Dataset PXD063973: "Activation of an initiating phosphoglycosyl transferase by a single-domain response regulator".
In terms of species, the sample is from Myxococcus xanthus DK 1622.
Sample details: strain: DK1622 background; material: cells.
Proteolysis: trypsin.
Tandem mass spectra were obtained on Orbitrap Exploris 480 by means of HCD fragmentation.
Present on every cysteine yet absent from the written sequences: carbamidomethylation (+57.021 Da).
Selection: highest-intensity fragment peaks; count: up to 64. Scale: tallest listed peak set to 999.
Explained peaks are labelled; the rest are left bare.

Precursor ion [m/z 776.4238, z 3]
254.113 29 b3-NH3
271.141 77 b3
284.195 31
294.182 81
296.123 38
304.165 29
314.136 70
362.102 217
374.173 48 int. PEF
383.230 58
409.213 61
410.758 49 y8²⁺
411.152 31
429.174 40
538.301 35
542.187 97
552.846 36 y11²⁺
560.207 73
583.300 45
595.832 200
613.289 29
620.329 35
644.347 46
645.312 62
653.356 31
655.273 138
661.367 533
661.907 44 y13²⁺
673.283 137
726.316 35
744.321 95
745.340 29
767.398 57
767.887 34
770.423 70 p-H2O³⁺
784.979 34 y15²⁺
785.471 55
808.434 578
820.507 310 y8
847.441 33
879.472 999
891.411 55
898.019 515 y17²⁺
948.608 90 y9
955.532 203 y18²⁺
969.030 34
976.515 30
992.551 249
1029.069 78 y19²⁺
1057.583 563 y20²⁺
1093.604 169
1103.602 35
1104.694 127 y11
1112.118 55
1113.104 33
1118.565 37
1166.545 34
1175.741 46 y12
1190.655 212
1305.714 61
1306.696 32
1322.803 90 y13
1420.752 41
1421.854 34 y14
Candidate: NVGFDPEFVFAGVKPPAVAPLR
Confidence: very strong, 99%
Calculated monoisotopic mass: 2326.2474 Da
Intensity explained: 32%
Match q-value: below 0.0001
Taxon: Myxococcus xanthus
Probable co-eluting peptide: MDDPTIAFPLFER (2+), giving y2 304.165, b3 362.102, b5 560.207, y5 661.367, y6 808.434, y7 879.472, y9 1093.604, y10 1190.655